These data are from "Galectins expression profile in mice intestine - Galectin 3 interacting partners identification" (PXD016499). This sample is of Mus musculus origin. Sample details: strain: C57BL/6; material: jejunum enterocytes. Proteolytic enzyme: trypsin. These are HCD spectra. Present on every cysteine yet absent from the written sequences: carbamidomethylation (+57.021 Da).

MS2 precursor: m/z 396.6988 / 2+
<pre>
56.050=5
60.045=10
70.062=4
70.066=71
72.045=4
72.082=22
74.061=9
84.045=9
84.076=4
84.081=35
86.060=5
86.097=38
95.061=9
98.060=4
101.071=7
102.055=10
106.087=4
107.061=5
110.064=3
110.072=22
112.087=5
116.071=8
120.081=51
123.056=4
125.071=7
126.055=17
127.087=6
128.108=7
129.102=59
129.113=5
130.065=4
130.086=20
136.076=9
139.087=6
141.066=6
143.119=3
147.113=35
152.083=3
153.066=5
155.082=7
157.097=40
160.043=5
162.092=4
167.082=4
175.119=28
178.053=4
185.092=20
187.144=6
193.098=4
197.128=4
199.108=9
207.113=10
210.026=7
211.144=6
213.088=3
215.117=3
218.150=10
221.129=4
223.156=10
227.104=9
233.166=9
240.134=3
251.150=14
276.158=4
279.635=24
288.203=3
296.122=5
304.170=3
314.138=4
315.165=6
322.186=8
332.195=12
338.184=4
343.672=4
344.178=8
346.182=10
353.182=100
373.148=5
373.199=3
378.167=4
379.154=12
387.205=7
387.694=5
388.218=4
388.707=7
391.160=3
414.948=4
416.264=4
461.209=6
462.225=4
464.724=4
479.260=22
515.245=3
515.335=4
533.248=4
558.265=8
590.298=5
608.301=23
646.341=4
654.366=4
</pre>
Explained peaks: a1+ at 60.045, imm(P) at 70.066, imm(E-H2O) at 84.045, imm(K-NH3) at 84.081, imm(E) at 102.055, imm(F) at 120.081, y1-H2O+ at 129.102, y1-NH3+ at 130.086, y1+ at 147.113, a2+ at 157.097, b2-H2O+ at 167.082, b2+ at 185.092, internal PE-CO at 199.108, y2+ at 218.150, internal PE at 227.104, y4++ at 240.134, b3-H2O+ at 296.122, b3+ at 314.138, y3-NH3+ at 315.165, y3+ at 332.195, y6-H2O++ at 344.178, y6++ at 353.182, internal EFN-H2O at 373.148, prec-H2O++ at 387.694, internal EFN at 391.160, b4+ at 461.209, y4+ at 479.260, y5-H2O+ at 590.298, y5+ at 608.301
Possible identities:
  SPEFNAK - 0.99
Mass error: +2.1 ppm
Cleavages seen: 6 of 6
From protein: Lysosomal alpha-mannosidase (Man2b1, O09159)
Location: 284-290